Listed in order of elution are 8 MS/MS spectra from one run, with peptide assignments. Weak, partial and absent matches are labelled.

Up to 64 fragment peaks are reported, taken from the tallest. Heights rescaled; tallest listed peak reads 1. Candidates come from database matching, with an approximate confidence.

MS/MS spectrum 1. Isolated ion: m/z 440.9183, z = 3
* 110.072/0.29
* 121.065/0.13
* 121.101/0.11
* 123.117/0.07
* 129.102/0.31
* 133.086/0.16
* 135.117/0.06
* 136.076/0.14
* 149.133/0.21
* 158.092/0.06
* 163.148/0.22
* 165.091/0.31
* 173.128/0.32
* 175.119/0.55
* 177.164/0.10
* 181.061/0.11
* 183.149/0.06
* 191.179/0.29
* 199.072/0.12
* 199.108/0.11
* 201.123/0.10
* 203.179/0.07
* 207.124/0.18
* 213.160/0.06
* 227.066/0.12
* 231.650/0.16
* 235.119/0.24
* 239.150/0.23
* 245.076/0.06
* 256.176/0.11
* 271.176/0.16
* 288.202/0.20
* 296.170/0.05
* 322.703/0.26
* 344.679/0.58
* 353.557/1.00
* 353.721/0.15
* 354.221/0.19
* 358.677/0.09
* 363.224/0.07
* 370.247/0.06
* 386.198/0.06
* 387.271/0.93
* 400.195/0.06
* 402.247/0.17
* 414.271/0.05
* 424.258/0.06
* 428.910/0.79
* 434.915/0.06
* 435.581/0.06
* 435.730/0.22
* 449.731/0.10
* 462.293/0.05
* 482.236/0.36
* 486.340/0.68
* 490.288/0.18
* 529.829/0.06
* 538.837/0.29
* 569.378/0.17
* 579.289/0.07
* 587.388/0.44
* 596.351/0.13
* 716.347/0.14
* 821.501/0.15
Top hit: EDVRPHTVVLR
Match confidence: firm, 99%
Formula: C57H97N19O17; Theoretical neutral mass: 1319.7310 Da; Protein: Cadherin EGF LAG seven-pass G-type receptor 3 (CELSR3, Q9NYQ7); Neutral mass: 1319.733 Da; Stretches of unproven order: V3-R4, P5-H6
Labelled peaks: 175.119 -> y1 | 288.202 -> y2 | 387.271 -> y3 | 486.340 -> y4 | 587.388 -> y5 | 821.501 -> y7 | 538.837 -> y9²⁺ | 596.351 -> y10²⁺ | 245.076 -> b2 | 158.092 -> y1-NH3 | 271.176 -> y2-NH3 | 370.247 -> y3-NH3 | 569.378 -> y5-H2O | 353.721 -> y6-H2O²⁺ | 402.247 -> y7-H2O²⁺ | 529.829 -> y9-H2O²⁺ | 227.066 -> b2-H2O | 482.236 -> b4-H2O | 579.289 -> b5-H2O | 716.347 -> b6-H2O | 358.677 -> b6-H2O²⁺ | 434.915 -> parent-H2O³⁺ | 173.128 -> int(TV-CO) | 201.123 -> int(TV) | 207.124 -> int(PH-CO) | 213.160 -> int(VL) | 235.119 -> int(PH) | 256.176 -> int(VR) | 490.288 -> int(VRPH) | 110.072 -> immonium H

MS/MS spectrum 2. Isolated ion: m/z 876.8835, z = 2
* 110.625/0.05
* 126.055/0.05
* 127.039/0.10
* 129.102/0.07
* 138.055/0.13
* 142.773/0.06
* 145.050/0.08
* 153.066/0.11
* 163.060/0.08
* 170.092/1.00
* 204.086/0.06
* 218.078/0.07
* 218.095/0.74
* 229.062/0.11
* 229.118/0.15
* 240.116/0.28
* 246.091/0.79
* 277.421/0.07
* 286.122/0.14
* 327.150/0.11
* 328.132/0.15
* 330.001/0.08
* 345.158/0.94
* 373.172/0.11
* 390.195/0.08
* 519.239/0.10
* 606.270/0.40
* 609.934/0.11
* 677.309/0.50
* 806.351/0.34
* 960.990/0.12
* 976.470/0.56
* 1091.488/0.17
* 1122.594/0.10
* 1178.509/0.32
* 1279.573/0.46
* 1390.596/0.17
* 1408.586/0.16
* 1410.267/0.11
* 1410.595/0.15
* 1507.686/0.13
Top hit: NMVETSDGLEASENEK
Match confidence: firm, 99%
Formula: C69H113N19O32S; Theoretical neutral mass: 1751.7520 Da; Protein: Selenocysteine insertion sequence-binding protein 2-like (SECISBP2L, Q93073); Neutral mass: 1751.752 Da; Stretches of unproven order: N1-M2, G8-L9, N14-K16
Labelled peaks: 390.195 -> y3 | 519.239 -> y4 | 606.270 -> y5 | 677.309 -> y6 | 806.351 -> y7 | 976.470 -> y9 | 1091.488 -> y10 | 1178.509 -> y11 | 1279.573 -> y12 | 1408.586 -> y13 | 1507.686 -> y14 | 246.091 -> b2 | 345.158 -> b3 | 129.102 -> y1-H2O | 373.172 -> y3-NH3 | 1390.596 -> y13-H2O | 229.062 -> b2-NH3 | 327.150 -> b3-H2O | 328.132 -> b3-NH3 | 218.095 -> a2 | 229.118 -> int(VE)

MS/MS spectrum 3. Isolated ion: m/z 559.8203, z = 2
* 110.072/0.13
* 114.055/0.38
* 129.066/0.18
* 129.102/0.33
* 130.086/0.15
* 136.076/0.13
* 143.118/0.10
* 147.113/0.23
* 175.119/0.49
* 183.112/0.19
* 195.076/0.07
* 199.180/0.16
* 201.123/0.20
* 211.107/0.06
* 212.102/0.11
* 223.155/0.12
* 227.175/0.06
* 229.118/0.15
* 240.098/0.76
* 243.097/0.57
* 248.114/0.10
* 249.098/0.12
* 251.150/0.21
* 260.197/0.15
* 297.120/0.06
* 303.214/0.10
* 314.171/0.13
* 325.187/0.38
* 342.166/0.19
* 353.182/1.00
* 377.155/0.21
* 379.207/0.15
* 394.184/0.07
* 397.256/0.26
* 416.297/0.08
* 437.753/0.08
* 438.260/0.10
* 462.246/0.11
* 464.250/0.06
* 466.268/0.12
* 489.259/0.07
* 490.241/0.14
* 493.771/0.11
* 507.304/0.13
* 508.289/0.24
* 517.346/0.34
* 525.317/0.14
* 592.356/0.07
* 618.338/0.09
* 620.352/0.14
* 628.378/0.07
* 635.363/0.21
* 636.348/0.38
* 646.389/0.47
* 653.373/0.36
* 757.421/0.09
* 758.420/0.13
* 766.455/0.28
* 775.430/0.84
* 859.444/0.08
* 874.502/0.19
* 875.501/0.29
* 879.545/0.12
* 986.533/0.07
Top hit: [-17.0265]-QQLLQQHIK
Match confidence: firm, 99%
Formula: C50H83N15O14; Theoretical neutral mass: 1117.6244 Da; Protein: Selenocysteine insertion sequence-binding protein 2-like (SECISBP2L, Q93073); Neutral mass: 1117.626 Da; Stretches of unproven order: Q1-Q2
Labelled peaks: 147.113 -> y1 | 260.197 -> y2 | 397.256 -> y3 | 525.317 -> y4 | 653.373 -> y5 | 766.455 -> y6 | 879.545 -> y7 | 240.098 -> b2 | 353.182 -> b3 | 466.268 -> b4 | 859.444 -> b7 | 129.102 -> y1-H2O | 130.086 -> y1-NH3 | 507.304 -> y4-H2O | 508.289 -> y4-NH3 | 636.348 -> y5-NH3 | 212.102 -> a2 | 325.187 -> a3 | 379.207 -> int(QHI) | 394.184 -> int(QQH) | 110.072 -> immonium H

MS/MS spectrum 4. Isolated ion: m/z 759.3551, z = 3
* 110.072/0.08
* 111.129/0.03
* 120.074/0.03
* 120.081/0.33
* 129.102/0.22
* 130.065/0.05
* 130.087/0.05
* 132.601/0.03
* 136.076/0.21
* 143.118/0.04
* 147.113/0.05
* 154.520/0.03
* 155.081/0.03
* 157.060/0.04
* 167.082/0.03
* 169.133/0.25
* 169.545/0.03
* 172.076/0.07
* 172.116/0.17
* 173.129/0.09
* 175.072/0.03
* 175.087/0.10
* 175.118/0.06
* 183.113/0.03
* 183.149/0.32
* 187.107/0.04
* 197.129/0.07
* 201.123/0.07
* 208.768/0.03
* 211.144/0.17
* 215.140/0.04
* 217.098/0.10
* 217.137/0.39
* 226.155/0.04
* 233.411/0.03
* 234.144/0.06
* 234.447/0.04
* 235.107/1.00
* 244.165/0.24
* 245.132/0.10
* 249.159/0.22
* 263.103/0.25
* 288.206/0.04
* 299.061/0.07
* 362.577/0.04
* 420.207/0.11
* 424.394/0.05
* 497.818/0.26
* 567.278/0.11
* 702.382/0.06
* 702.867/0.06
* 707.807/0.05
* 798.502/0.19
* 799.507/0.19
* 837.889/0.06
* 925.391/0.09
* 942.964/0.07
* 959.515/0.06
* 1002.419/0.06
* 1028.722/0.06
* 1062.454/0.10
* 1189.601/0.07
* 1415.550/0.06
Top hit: DFEPILEQQIHQDDFGESK at M+1
Match confidence: fair, 65%
Close rivals: DFEPILEQ[+0.9840]QIHQDDFGESK (speculative, 10%); DFEPILEQQ[+0.9840]IHQDDFGESK (speculative, 10%)
Protein: Elongator complex protein 1 (ELP1, O95163); Neutral mass: 2275.043 Da (M+1 peak)
Labelled peaks (first sequence): 147.113 -> y1 | 234.144 -> y2 | 420.207 -> y4 | 567.278 -> y5 | 925.391 -> y8 | 1062.454 -> y9 | 263.103 -> b2 | 129.102 -> y1-H2O | 130.087 -> y1-NH3 | 235.107 -> a2 | 110.072 -> immonium H | 120.081 -> immonium F

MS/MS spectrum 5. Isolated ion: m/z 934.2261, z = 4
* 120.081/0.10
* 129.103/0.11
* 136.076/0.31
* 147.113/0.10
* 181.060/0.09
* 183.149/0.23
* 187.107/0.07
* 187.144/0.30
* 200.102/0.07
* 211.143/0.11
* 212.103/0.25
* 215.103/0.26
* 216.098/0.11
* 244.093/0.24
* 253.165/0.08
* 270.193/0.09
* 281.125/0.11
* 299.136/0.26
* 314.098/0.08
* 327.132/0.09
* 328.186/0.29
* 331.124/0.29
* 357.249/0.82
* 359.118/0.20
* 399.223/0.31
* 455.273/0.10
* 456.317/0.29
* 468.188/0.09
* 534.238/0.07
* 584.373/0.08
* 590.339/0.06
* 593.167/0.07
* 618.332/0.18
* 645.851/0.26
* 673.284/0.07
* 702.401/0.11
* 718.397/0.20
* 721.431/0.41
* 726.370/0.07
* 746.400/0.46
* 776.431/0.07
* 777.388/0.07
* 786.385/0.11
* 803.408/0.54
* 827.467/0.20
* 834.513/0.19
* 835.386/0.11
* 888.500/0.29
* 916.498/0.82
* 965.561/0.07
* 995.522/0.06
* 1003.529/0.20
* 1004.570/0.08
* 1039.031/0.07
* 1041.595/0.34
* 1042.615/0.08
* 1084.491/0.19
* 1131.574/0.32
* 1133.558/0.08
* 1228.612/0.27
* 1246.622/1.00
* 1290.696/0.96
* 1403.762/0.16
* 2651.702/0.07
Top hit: LRGQYQGLSQDPNSLSNLDQDLPNNMIHQVPIK at M+1
Match confidence: good, 90%
Formula: C160H258N48O53S; Theoretical neutral mass: 3731.8690 Da; Protein: UDP-glucose:glycoprotein glucosyltransferase 1 (UGGT1, Q9NYU2); Neutral mass: 3732.875 Da (M+1 peak); Stretches of unproven order: L1-R2, G3-Q4, P12-D21, P23-N25, P31-I32
Labelled peaks: 147.113 -> y1 | 357.249 -> y3 | 456.317 -> y4 | 584.373 -> y5 | 721.431 -> y6 | 834.513 -> y7 | 965.561 -> y8 | 1290.696 -> y11 | 645.851 -> y11²⁺ | 1403.762 -> y12 | 702.401 -> y12²⁺ | 270.193 -> b2 | 455.273 -> b4 | 618.332 -> b5 | 746.400 -> b6 | 803.408 -> b7 | 916.498 -> b8 | 1003.529 -> b9 | 1131.574 -> b10 | 1246.622 -> b11 | 129.103 -> y1-H2O | 253.165 -> b2-NH3 | 786.385 -> b7-NH3 | 1228.612 -> b11-H2O | 590.339 -> a5 | 718.397 -> a6 | 888.500 -> a8 | 183.149 -> int(LP-CO) | 211.143 -> int(LP) | 212.103 -> int(PN) | 216.098 -> int(SQ) | 244.093 -> int(QD) | 281.125 -> int(PNS-H2O) | 299.136 -> int(PNS) | 331.124 -> int(SQD) | 359.118 -> int(DQD) | 136.076 -> immonium Y

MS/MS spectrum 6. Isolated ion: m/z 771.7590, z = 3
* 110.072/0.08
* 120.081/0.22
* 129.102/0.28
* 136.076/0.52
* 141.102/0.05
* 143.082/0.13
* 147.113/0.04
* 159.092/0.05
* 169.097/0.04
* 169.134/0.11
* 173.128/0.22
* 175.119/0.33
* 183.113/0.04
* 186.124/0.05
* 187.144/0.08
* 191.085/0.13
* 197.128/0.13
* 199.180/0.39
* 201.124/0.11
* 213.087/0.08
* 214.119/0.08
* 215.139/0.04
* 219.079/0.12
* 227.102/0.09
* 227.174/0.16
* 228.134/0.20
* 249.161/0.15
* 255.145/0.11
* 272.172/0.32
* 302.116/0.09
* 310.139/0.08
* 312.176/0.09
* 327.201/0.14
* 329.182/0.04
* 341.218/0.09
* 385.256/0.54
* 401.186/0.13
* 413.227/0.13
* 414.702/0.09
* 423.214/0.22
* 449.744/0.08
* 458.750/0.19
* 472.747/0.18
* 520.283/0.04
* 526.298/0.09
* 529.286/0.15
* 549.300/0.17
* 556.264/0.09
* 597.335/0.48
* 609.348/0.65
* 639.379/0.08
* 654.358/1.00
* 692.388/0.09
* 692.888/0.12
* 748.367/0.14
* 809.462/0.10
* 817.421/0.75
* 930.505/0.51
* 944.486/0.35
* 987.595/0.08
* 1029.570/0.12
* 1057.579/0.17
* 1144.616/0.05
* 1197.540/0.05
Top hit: YGGLRSNPVILNVLYGPDLPR
Match confidence: firm, 99%
Formula: C106H169N29O29; Theoretical neutral mass: 2312.2641 Da; Protein: Pregnancy-specific beta-1-glycoprotein 9 (PSG9, Q00887); Neutral mass: 2312.255 Da; Stretches of unproven order: Y1-N7, L11-N12, P17-D18
Labelled peaks: 175.119 -> y1 | 272.172 -> y2 | 385.256 -> y3 | 597.335 -> y5 | 654.358 -> y6 | 817.421 -> y7 | 930.505 -> y8 | 1029.570 -> y9 | 748.367 -> b7 | 423.214 -> b8²⁺ | 944.486 -> b9 | 472.747 -> b9²⁺ | 1057.579 -> b10 | 529.286 -> b10²⁺ | 692.388 -> b13²⁺ | 255.145 -> y2-NH3 | 414.702 -> b8-NH3²⁺ | 520.283 -> b10-H2O²⁺ | 169.134 -> int(PV-CO) | 186.124 -> int(NV-CO) | 197.128 -> int(PV) | 199.180 -> int(IL-CO) | 213.087 -> int(PD) | 214.119 -> int(NV) | 227.174 -> int(IL) | 228.134 -> int(LN) | 327.201 -> int(LNV) | 341.218 -> int(ILN) | 136.076 -> immonium Y | 692.888 -> b13²⁺+i

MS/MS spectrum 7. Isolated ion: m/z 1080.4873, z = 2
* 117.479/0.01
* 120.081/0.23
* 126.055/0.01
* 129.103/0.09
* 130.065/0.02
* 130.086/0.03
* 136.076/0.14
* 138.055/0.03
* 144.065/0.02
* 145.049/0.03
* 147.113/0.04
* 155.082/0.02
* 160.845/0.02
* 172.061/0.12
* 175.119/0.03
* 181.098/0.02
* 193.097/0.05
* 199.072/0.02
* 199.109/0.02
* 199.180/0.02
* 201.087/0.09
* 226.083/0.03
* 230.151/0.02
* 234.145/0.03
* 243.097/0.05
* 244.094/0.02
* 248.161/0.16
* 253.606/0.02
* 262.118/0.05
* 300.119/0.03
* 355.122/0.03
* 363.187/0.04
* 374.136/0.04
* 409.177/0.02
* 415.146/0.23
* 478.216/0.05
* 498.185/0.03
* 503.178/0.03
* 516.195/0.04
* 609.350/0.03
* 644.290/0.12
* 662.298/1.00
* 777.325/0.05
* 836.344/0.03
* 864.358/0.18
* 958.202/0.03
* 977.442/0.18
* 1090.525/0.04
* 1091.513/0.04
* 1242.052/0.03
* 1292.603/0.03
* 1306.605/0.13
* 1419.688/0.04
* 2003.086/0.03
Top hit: GYFNEELSEILSDPSDDTK at M+1
Match confidence: good, 90%
Formula: C93H139N21O38; Theoretical neutral mass: 2157.9590 Da; Protein: Desmoplakin (DSP, P15924); Neutral mass: 2158.960 Da (M+1 peak); Stretches of unproven order: G1-E6, S8-E9, P14-S15
Labelled peaks: 147.113 -> y1 | 248.161 -> y2 | 363.187 -> y3 | 478.216 -> y4 | 662.298 -> y6 | 777.325 -> y7 | 864.358 -> y8 | 977.442 -> y9 | 1090.525 -> y10 | 1306.605 -> y12 | 1419.688 -> y13 | 129.103 -> y1-H2O | 130.086 -> y1-NH3 | 230.151 -> y2-H2O | 644.290 -> y6-H2O | 836.344 -> b7-NH3 | 193.097 -> a2 | 226.083 -> int(NE-H2O) | 244.094 -> int(NE) | 262.118 -> int(FN) | 300.119 -> int(SDP) | 415.146 -> int(DPSD) | 516.195 -> int(PSDDT) | 120.081 -> immonium F | 136.076 -> immonium Y

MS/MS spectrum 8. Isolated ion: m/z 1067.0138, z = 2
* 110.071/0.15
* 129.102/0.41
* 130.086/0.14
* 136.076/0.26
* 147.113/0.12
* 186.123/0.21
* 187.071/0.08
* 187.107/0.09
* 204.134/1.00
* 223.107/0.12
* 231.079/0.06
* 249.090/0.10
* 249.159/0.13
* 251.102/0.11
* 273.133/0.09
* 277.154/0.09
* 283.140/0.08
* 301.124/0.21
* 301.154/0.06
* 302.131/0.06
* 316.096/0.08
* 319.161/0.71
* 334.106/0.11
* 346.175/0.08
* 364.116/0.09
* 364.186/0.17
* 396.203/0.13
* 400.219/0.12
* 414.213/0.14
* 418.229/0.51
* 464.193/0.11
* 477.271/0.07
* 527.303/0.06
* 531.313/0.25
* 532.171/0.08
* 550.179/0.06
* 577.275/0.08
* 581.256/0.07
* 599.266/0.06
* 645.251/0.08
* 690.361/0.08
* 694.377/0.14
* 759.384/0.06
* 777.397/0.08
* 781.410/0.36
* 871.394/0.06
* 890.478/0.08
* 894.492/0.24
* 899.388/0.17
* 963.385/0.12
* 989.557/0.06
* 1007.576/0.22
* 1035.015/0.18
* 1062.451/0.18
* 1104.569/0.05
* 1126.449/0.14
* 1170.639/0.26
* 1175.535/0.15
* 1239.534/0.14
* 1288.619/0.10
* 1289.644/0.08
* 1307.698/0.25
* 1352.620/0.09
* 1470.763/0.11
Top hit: GEM[+15.9949]TDLYHYIISYIVDGK
Match confidence: firm, 99%
Formula: C97H145N21O31S; Theoretical neutral mass: 2132.0136 Da; Protein: Pregnancy-specific beta-1-glycoprotein 9 (PSG9, Q00887); Neutral mass: 2132.013 Da; Stretches of unproven order: G1-E2, T4-D5
Labelled peaks: 147.113 -> y1 | 204.134 -> y2 | 319.161 -> y3 | 418.229 -> y4 | 531.313 -> y5 | 694.377 -> y6 | 781.410 -> y7 | 894.492 -> y8 | 1007.576 -> y9 | 1170.639 -> y10 | 1307.698 -> y11 | 1470.763 -> y12 | 187.071 -> b2 | 334.106 -> b3 | 550.179 -> b5 | 963.385 -> b8 | 1126.449 -> b9 | 1239.534 -> b10 | 1352.620 -> b11 | 129.102 -> y1-H2O | 130.086 -> y1-NH3 | 186.123 -> y2-H2O | 187.107 -> y2-NH3 | 301.154 -> y3-H2O | 302.131 -> y3-NH3 | 400.219 -> y4-H2O | 989.557 -> y9-H2O | 316.096 -> b3-H2O | 532.171 -> b5-H2O | 599.266 -> b6-CH4SO | 645.251 -> b6-H2O | 899.388 -> b8-CH4SO | 1062.451 -> b9-CH4SO | 1175.535 -> b10-CH4SO | 1288.619 -> b11-CH4SO | 1035.015 -> parent-CH4SO²⁺ | 223.107 -> int(SY-CO) | 231.079 -> int(M[+15.9949]T-H2O) | 249.090 -> int(M[+15.9949]T) | 249.159 -> int(LY-CO) | 251.102 -> int(SY) | 277.154 -> int(LY) | 346.175 -> int(ISY-H2O) | 364.116 -> int(M[+15.9949]TD) | 364.186 -> int(ISY) | 414.213 -> int(LYH) | 464.193 -> int(YHY) | 477.271 -> int(YIIS) | 577.275 -> int(LYHY) | 110.071 -> immonium H | 136.076 -> immonium Y

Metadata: Sample source (organism): Homo sapiens. The protease here was trypsin. Fragmentation | HCD.